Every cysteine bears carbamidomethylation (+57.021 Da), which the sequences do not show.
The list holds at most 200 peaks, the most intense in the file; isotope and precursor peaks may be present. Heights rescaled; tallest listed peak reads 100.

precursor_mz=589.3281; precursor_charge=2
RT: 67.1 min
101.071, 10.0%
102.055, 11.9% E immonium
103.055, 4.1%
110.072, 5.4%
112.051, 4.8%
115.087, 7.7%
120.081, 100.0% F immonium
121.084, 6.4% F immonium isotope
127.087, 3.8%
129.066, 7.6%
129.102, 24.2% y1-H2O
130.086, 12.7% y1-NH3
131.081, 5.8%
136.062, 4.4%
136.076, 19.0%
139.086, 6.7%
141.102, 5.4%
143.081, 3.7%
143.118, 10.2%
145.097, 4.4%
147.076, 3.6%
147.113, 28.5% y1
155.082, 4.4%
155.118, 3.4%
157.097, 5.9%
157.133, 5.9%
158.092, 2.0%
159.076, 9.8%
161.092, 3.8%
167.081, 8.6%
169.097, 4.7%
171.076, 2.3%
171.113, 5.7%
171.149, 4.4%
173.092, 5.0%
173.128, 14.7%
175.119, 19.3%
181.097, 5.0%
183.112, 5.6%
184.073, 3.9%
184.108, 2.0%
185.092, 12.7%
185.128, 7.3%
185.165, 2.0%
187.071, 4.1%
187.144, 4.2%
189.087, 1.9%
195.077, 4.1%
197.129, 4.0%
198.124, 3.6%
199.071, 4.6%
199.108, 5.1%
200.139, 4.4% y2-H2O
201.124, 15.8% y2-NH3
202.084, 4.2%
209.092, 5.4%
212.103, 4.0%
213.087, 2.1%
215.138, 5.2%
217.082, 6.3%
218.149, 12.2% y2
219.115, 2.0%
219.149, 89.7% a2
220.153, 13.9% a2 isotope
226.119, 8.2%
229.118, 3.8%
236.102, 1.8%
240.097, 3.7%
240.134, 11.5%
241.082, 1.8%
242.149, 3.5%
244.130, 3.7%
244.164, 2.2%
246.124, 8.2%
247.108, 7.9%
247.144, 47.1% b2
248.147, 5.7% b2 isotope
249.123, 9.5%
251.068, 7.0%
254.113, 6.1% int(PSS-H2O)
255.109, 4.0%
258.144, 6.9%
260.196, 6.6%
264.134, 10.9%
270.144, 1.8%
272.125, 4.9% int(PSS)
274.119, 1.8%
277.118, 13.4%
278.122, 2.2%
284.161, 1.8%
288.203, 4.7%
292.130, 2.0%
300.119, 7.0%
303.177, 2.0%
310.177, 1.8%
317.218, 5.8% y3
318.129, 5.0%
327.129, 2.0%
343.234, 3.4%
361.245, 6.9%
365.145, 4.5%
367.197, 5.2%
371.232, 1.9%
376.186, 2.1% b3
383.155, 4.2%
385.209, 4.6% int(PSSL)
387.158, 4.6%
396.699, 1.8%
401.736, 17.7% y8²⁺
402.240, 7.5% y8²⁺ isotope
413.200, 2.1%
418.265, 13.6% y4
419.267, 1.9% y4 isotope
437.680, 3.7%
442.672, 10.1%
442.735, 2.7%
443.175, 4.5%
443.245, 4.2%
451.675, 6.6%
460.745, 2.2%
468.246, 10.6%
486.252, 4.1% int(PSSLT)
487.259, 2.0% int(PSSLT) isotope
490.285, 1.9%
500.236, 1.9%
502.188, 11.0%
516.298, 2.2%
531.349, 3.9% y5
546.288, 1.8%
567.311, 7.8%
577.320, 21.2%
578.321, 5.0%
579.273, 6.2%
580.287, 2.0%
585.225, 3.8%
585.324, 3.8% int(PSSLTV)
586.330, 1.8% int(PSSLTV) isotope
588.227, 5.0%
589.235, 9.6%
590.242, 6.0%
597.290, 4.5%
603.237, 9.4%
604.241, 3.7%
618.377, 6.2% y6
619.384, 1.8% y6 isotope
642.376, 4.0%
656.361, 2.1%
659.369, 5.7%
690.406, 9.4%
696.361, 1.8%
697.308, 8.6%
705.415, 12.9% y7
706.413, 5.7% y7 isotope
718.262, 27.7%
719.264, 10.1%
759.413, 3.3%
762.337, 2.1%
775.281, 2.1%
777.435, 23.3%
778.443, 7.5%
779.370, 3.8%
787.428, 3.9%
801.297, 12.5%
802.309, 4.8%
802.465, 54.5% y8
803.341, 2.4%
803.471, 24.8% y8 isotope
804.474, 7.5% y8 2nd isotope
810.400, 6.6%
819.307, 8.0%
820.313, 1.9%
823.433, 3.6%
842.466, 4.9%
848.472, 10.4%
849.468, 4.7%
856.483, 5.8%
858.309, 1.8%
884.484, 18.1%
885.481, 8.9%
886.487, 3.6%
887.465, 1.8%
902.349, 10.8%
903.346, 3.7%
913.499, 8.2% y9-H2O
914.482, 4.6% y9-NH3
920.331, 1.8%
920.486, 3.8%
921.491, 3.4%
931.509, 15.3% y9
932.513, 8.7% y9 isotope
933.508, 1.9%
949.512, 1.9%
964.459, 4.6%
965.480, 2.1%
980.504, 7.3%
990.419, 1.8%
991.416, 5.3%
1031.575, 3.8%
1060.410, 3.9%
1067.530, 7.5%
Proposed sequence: VFEPSSLTVAK
Confidence in the match: confident
PTMs: none
Chemical formula: C54H88N12O17
Theoretical neutral mass: 1176.6390 Da
Mass error: +2.2 ppm
Source protein: Plastocyanin (D9Q98_004717, A0A9D4YXS7)
Observed mass: 1176.642 Da
Specificity: one end was not made by the enzyme
Residues the ladder does not order: V1-F2

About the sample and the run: The sample is from Chlorella vulgaris. The study compares protein extraction from the green alga Chlorella vulgaris by classical microwave treatment and by a self-developed spark discharge (plasma), and looks at protein modifications to judge which method is gentler. Proteins were recovered from the supernatant and the pellet, processed either directly after treatment or after 2 h incubation on ice. Experimental condition: material: whole cells; treatment: spark discharge; extract: pellet; time: directly processed. Protease: trypsin. Instrument: Q Exactive, HCD.